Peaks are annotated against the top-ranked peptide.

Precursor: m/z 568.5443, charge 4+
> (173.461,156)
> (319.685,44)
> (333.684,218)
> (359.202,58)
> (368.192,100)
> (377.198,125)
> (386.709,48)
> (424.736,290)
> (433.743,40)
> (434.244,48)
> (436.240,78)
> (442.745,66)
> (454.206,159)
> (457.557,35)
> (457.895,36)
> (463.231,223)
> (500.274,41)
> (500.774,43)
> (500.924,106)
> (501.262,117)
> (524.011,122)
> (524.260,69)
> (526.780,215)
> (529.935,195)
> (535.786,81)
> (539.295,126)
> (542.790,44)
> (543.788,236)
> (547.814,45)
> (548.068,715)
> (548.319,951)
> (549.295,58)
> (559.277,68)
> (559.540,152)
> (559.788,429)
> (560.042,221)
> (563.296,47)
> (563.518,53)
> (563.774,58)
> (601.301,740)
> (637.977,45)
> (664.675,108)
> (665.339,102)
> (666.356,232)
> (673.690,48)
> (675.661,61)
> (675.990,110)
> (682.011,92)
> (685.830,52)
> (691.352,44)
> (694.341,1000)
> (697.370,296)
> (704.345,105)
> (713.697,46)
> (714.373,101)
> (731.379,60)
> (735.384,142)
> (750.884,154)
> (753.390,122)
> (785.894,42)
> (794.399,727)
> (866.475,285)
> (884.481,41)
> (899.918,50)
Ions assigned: [(386.709, "y6²⁺"), (436.240, "y7²⁺ +V"), (500.274, "y8²⁺ +Q"), (543.788, "y9²⁺ +S"), (601.301, "y10²⁺ +D"), (694.341, "y11²⁺ +W"), (463.231, "y11³⁺"), (750.884, "y12²⁺ +L"), (500.924, "y12³⁺"), (794.399, "y13²⁺ +S"), (529.935, "y13³⁺"), (884.481, "b8"), (442.745, "b8²⁺"), (535.786, "b9²⁺ +W"), (685.830, "y11-NH3²⁺"), (454.206, "b4-H2O"), (666.356, "b6-H2O"), (333.684, "b6-H2O²⁺"), (753.390, "b7-H2O"), (377.198, "b7-H2O²⁺"), (866.475, "b8-H2O"), (433.743, "b8-H2O²⁺"), (526.780, "b9-H2O²⁺"), (500.774, "y8²⁺ 13C"), (501.262, "y12³⁺ 13C")]
Sequence: EADRLVSLWDSQVEQSRPR (prob. 0.90)
Calculated mass: 2270.1404 Da
Matched intensity: 50%
Cleavages seen: 8 of 18
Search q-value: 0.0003
Protein match: Peroxisomal N(1)-acetyl-spermine/spermidine oxidase (Paox, Q8C0L6)
Taxon: Mus musculus
Residues whose order the peaks leave open: E1-V6, E14-R19

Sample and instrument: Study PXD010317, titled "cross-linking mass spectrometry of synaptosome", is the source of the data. Source organism: Mus musculus. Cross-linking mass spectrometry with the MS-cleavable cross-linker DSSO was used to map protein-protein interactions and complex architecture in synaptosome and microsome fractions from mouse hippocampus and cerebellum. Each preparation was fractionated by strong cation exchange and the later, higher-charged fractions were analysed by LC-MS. Recorded for this sample: run type: fraction series; strain: C57BL/6; material: cerebellum; extract: synaptosome fraction; treatment: DSSO cross-linking; fraction: SCX fraction 19. The protein sample was treated with trypsin for digestion. Fragmentation: CID; instrument: LTQ Orbitrap Elite.